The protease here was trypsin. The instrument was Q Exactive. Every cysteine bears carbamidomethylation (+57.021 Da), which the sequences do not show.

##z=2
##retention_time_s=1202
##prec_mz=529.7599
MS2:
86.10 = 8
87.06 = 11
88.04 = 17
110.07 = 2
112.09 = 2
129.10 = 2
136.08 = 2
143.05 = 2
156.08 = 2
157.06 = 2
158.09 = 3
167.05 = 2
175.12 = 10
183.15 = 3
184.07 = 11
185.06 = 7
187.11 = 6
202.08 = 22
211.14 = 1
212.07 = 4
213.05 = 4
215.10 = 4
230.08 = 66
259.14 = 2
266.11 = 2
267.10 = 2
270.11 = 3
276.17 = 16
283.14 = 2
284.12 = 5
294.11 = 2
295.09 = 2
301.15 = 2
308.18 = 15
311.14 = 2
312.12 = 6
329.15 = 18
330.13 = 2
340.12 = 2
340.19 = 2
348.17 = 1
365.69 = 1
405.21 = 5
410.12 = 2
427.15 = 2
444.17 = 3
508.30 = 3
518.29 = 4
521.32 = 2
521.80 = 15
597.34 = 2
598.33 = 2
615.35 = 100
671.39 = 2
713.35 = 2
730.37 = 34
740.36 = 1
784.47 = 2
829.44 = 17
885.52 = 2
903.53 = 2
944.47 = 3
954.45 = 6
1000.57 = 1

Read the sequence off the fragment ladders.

Precursor (2+) at m/z 529.7599: neutral mass 1057.505 Da.

y series, read from the C-terminus, beginning at water plus a proton (19.018):
y1 175.12: +156.10 = R
y2 276.17: +101.05 = T
y3 405.21: +129.04 = E
y4 518.29: +113.08 = L/I
y5 615.35: +97.06 = P
y6 730.37: +115.02 = D
y7 829.44: +99.07 = V
y8 944.47: +115.03 = D
MH+ - last y ion: 114.04 = N

b ladder, starting at 1.007 for a proton, read from the N-terminus:
b2 230.08: +229.07 = a gap that may be D + N (this step gives no order)
b3 329.15: +99.07 = V
b4 444.17: +115.02 = D

The peptide assignment is NDVDPIETR, for which the calculated mass is 1057.504 Da. The steps do not tell L from I, so the letters chosen there are not shown by the ladders.

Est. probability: 99%
Fragment assignments: 86.10 -> imm(L/I), 87.06 -> a1, 88.04 -> imm(D), 112.09 -> imm(R-NH3), 158.09 -> y1-NH3, 175.12 -> y1, 183.15 -> internal PI-CO, 187.11 -> internal DV-CO, 202.08 -> a2, 211.14 -> internal PI, 212.07 -> b2-H2O, 213.05 -> b2-NH3, 215.10 -> internal DV, 230.08 -> b2, 259.14 -> y2-NH3, 276.17 -> y2, 301.15 -> a3, 308.18 -> y5++, 311.14 -> b3-H2O, 312.12 -> b3-NH3, 329.15 -> b3, 330.13 -> internal DVD, 340.19 -> internal PIE, 365.69 -> y6++, 405.21 -> y3, 427.15 -> b4-NH3, 444.17 -> b4, 518.29 -> y4, 597.34 -> y5-H2O, 598.33 -> y5-NH3, 615.35 -> y5, 713.35 -> y6-NH3, 730.37 -> y6, 829.44 -> y7, 944.47 -> y8